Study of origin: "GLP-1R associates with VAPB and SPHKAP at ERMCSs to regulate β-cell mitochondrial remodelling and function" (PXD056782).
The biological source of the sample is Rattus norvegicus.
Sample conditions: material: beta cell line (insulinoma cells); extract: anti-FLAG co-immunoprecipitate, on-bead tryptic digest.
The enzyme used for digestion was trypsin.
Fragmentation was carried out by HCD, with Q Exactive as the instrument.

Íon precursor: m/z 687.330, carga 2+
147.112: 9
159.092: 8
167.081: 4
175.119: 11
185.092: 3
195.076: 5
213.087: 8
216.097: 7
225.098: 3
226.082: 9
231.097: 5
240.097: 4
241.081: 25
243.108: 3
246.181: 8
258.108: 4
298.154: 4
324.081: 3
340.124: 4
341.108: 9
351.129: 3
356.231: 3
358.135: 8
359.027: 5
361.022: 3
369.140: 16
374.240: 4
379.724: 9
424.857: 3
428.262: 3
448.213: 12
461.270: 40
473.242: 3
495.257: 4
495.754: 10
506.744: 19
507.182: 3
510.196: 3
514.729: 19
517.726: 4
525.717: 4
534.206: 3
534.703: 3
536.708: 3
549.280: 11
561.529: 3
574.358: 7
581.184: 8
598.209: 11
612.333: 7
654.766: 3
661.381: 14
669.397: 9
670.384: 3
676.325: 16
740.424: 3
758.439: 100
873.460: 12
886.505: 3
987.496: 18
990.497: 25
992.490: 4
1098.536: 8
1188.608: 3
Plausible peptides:
* EEQNDPSISQVK - very high
Mods: none; Monoisotopic mass: 1372.6470 Da; Bond coverage: 9 of 11; Protein: Similar to expressed sequence AW413625 (Predicted) (Fam111a, A6I0E1); Species: Rattus norvegicus; Order not fixed by the main ion series: E1-Q3
Annotation: 147.112 (y1); 167.081 (int(PS-H2O)); 185.092 (int(PS)); 213.087 (int(DP)); 216.097 (int(SQ)); 231.097 (a2); 240.097 (int(EQ-H2O)); 241.081 (b2-H2O); 243.108 (int(QN)); 246.181 (y2); 258.108 (int(EQ)); 358.135 (int(QND)); 369.140 (b3-H2O); 374.240 (y3); 379.724 (y7²⁺); 461.270 (y4); 549.280 (y10-H2O²⁺); 574.358 (y5); 598.209 (b5-H2O); 612.333 (int(PSISQV)); 661.381 (y6); 740.424 (y7-H2O); 758.439 (y7); 873.460 (y8); 987.496 (y9); 1098.536 (y10-NH3)